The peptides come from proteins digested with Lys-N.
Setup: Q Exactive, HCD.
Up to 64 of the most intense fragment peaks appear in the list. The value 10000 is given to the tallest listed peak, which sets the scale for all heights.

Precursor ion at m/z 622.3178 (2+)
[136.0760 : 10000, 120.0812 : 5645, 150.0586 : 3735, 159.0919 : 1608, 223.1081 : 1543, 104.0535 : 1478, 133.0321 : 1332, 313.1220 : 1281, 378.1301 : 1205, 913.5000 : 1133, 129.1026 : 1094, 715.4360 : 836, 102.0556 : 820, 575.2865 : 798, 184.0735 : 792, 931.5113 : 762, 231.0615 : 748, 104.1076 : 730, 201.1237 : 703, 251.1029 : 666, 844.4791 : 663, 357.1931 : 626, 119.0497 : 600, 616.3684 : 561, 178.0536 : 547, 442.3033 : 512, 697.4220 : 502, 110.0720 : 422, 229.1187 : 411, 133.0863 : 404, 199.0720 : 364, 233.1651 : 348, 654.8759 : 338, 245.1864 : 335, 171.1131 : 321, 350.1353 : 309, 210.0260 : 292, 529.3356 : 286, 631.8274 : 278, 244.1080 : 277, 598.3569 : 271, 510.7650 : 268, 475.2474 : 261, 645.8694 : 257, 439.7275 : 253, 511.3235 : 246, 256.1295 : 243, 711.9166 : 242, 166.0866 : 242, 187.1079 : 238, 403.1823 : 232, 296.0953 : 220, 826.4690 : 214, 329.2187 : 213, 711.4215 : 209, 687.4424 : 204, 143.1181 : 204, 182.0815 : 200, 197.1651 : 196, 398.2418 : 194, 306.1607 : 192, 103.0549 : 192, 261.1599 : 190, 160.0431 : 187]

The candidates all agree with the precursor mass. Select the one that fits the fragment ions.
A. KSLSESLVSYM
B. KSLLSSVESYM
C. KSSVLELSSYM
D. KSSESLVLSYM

Best fit: B
Looking at matched b and y ions, we get 5 for A, 9 for B, 4 for C and 4 for D.

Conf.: near certain
Peak annotations: {"150.0586": "y1", "313.1220": "y2", "329.2187": "b3", "442.3033": "b4", "529.3356": "b5", "616.3684": "b6", "715.4360": "b7", "844.4791": "b8", "931.5113": "b9", "511.3235": "b5-H2O", "598.3569": "b6-H2O", "697.4220": "b7-H2O", "826.4690": "b8-H2O", "913.5000": "b9-H2O", "687.4424": "a7", "187.1079": "internal-SV", "201.1237": "internal-SL", "223.1081": "internal-SY-CO", "229.1187": "internal-VE", "251.1029": "internal-SY", "403.1823": "internal-SSVE", "102.0556": "Imm-E", "104.0535": "Imm-M", "136.0760": "Imm-Y"}